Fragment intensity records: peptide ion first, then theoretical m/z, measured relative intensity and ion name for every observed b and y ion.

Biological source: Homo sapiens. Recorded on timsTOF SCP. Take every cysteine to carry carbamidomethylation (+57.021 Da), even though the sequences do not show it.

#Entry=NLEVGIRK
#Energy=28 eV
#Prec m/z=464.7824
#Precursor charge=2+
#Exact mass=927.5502
228.1343 86% <b2>,
303.2139 50% <y2>,
357.1768 45% <b3>,
456.2453 48% <b4>,
473.3195 35% <y4>,
572.3879 73% <y5>,
701.4304 100% <y6>,
814.5145 38% <y7>

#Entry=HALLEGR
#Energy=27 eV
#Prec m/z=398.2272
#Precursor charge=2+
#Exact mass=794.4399
209.1033 17% <b2>,
232.1404 10% <y2>,
322.1874 23% <b3>,
361.1830 27% <y3>,
435.2714 14% <b4>,
474.2671 30% <y4>,
564.3140 11% <b5>,
587.3511 87% <y5>,
621.3355 14% <b6>,
658.3882 100% <y6>

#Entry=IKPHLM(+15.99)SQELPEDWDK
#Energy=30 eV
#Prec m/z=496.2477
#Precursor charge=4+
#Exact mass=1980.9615
395.1743 100% <y6++>,
448.2191 31% <y3>,
563.2460 82% <y4>,
589.3820 43% <b5>,
692.2886 26% <y5>,
789.3414 39% <y6>,
823.4495 71% <b7>